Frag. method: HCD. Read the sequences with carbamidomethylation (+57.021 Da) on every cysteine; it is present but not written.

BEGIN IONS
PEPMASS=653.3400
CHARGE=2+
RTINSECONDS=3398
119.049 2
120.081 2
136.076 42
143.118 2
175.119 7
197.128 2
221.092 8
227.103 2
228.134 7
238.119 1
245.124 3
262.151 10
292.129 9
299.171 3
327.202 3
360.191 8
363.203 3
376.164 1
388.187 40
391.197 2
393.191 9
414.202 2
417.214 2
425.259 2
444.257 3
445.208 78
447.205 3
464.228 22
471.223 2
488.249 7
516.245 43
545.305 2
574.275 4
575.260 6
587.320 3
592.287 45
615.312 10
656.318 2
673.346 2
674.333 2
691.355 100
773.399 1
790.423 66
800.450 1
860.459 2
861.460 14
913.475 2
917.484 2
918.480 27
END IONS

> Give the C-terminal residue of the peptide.
Arginine (R).

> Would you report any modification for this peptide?
Yes, cyclisation to pyroglutamate on the N-terminus.

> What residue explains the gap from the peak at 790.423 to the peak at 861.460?
The two peaks differ by 71.037; this matches alanine (A), residue mass 71.037.

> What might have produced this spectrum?
* (pyro)-QLYGAVVQAMSR [high, 90%]

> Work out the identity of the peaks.
175.119: y1; 262.151: y2; 393.191: y3; 464.228: y4; 592.287: y5; 691.355: y6; 790.423: y7; 861.460: y8; 918.480: y9; 388.187: b3; 445.208: b4; 516.245: b5; 615.312: b6; 913.475: b9; 245.124: y2-NH3; 376.164: y3-NH3; 447.205: y4-NH3; 574.275: y5-H2O; 575.260: y5-NH3; 673.346: y6-H2O; 674.333: y6-NH3; 773.399: y7-NH3; 197.128: a2; 360.191: a3; 417.214: a4; 488.249: a5; 587.320: a6; 221.092: internal YG; 228.134: internal VQ; 292.129: internal YGA; 299.171: internal VQA; 327.202: internal VVQ; 391.197: internal YGAV; 136.076: imm. Y

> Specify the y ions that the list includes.
y1, y2, y3, y4, y5, y6, y7, y8 and y9.

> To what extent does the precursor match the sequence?
Calculated m/z: 653.3346; error: +8.2 ppm.

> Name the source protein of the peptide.
Neuroglobin (NGB, Q9NPG2), residues 135 to 146.

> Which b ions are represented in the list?
b3, b4, b5, b6 and b9.